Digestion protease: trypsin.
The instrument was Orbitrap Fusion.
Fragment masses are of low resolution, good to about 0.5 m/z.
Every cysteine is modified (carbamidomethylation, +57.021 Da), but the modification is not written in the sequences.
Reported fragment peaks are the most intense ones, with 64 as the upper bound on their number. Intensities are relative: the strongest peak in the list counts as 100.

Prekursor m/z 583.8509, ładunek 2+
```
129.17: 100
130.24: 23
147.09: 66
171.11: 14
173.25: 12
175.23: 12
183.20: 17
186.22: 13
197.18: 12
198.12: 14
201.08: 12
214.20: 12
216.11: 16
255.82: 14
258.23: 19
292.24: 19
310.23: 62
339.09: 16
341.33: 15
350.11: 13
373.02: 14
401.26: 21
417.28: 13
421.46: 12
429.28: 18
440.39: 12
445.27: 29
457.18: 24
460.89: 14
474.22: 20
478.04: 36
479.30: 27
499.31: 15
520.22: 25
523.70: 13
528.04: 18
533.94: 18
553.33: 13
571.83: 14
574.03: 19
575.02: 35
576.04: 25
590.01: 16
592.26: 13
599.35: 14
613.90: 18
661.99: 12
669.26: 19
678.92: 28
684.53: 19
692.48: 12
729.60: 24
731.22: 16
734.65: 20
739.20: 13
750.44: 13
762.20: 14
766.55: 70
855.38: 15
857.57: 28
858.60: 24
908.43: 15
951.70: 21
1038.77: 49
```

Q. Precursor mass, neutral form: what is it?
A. 1165.687 Da, obtained as 2 × (m/z − 1.00728).

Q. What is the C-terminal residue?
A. Residue: lysine (K).

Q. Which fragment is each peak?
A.
* 147.09 = y1 +K
* 310.23 = y2 +Y
* 669.26 = y5 +VFI
* 766.55 = y6 +P
* 951.70 = y8 +GK
* 1038.77 = y9 +S
* 216.11 = b2 +KS
* 401.26 = b4 +GK
* 857.57 = b8
* 129.17 = y1-H2O
* 292.24 = y2-H2O
* 553.33 = y4-NH3
* 198.12 = b2-H2O
* 575.02 = p-H2O(2+)

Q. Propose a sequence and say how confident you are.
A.
#1 KSGKPVFIYK (99%)

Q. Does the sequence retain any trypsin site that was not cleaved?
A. Missed cleavage count: 1; located after K1.